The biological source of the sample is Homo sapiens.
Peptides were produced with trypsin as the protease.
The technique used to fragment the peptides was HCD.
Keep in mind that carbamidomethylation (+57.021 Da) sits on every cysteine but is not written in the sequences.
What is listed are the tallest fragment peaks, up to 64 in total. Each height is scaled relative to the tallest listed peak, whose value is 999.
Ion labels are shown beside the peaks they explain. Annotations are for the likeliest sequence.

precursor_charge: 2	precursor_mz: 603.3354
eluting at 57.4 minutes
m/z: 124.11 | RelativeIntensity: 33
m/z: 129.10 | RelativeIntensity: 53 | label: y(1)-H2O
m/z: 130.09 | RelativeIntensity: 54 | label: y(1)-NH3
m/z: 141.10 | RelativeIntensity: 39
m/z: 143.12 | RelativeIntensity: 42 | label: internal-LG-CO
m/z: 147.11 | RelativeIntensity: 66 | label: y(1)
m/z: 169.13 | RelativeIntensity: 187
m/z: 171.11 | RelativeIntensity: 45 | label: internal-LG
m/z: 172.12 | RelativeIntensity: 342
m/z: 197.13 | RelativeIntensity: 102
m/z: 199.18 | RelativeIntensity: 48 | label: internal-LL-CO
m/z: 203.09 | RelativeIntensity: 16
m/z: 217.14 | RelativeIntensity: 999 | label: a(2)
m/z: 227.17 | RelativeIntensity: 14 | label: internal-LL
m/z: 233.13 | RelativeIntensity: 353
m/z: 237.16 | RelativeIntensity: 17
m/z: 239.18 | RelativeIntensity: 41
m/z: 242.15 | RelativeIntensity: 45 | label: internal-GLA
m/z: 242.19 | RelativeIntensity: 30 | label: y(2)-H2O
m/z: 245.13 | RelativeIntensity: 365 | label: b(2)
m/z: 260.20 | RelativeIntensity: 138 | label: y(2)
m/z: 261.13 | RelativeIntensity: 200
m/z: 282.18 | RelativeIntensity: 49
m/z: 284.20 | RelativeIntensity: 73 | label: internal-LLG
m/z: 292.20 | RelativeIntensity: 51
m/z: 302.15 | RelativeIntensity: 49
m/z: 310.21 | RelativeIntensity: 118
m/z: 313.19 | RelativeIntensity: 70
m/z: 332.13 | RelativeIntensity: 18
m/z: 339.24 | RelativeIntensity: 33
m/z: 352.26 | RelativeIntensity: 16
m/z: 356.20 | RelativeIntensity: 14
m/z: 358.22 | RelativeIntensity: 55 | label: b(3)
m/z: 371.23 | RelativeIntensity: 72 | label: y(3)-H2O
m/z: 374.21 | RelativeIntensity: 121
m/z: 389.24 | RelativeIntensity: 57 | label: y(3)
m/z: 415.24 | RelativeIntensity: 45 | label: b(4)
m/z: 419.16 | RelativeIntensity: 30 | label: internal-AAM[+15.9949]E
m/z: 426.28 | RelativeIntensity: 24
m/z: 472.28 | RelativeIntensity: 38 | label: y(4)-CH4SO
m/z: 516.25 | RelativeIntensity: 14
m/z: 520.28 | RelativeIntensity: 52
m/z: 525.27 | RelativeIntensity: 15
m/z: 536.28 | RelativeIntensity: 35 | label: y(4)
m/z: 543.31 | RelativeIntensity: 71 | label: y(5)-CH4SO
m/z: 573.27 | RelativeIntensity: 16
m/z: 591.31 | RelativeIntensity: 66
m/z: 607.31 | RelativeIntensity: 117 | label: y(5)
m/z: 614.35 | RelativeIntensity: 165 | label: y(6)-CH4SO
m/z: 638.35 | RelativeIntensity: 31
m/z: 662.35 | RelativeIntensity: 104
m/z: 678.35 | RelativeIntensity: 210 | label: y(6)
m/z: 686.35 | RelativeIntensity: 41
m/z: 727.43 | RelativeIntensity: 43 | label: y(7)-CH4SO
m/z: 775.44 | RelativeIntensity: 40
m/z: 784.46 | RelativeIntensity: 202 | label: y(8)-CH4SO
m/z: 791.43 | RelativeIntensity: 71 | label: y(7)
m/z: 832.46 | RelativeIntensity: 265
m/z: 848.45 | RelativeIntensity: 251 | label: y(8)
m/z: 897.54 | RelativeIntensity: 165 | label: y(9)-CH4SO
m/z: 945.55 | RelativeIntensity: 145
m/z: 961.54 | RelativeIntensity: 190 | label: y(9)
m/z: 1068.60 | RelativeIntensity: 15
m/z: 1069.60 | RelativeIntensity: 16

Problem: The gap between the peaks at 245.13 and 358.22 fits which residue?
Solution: With a residue mass of 113.08, leucine or isoleucine (L/I) matches the gap of 113.09.

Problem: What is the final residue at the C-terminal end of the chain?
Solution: Lysine, written K.

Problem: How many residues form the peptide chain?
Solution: 11 residues.

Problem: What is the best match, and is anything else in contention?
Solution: MLLGLAAM[+15.9949]ELK
P(correct): 98%